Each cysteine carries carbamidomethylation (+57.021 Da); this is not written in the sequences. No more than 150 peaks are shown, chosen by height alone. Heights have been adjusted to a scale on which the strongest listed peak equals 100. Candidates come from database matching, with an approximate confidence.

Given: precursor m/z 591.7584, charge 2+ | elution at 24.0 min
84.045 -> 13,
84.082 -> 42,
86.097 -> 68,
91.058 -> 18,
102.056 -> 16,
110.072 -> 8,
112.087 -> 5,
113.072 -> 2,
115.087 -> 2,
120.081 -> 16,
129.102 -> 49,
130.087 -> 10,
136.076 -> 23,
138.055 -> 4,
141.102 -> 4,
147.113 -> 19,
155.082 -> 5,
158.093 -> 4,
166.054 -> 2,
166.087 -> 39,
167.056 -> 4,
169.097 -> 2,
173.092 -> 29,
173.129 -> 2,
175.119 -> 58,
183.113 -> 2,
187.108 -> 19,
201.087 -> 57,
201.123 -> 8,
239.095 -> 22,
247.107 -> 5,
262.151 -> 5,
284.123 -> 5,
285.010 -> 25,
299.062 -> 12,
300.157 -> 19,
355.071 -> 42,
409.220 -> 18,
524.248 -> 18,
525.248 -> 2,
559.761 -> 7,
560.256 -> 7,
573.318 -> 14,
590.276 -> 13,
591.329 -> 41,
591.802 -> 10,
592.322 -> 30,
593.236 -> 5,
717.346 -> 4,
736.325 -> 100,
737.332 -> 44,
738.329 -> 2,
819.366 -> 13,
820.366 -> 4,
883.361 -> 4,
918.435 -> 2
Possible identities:
  AEVM[+15.9949]PDDAYR	0.99
Theoretical neutral mass: 1181.5023 Da
Explained intensity: 44%
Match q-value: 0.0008
Protein: Malic enzyme (LMXM_24_0761, E9AWR7)
Position in protein: 424-433
Observed mass: 1181.502 Da
Order taken from the database: A1-E2, P5-D6, A8-Y9
Assigned peaks: 84.05 -> Imm-E-H2O, 102.06 -> Imm-E, 112.09 -> Imm-R-NH3, 136.08 -> Imm-Y, 158.09 -> y1-NH3, 173.09 -> a2, 175.12 -> y1, 201.09 -> b2, 300.16 -> b3, 409.22 -> y3, 524.25 -> y4, 525.25 -> y4 isotope, 559.76 -> precursor-CH4SO 2+, 736.33 -> y6, 737.33 -> y6 isotope, 738.33 -> y6 2nd isotope, 819.37 -> y7-CH4SO, 820.37 -> y7-CH4SO isotope, 883.36 -> y7, 918.44 -> y8-CH4SO

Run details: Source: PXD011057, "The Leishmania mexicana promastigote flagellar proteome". The sample under study is from Leishmania mexicana MHOM/GT/2001/U1103. Sample details: run type: fraction series; time: promastigote stage; material: deflagellated cell bodies; extract: detergent-soluble (1% octylglucoside supernatant); fraction: gel slice 3. Protein digestion was performed with trypsin. Measured on Q Exactive.